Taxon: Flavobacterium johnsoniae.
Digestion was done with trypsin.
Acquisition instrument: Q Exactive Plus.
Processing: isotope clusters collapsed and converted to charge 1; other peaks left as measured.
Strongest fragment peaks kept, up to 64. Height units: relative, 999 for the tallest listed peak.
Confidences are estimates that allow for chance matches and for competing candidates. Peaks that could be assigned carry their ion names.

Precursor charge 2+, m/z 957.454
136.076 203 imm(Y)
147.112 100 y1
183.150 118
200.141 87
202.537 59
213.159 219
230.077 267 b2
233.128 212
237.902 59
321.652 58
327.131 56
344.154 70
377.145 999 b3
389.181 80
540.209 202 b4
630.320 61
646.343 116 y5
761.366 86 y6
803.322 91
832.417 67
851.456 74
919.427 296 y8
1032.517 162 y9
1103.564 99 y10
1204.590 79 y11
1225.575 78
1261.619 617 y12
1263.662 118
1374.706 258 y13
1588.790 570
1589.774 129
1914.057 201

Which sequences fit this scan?
NDFYIGTALSADQIEEK - 90%

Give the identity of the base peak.
The peak at m/z 377.145 is the ion b3, which here means the first 3 residues (NDF), charge 1+.

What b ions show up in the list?
b2, b3 and b4.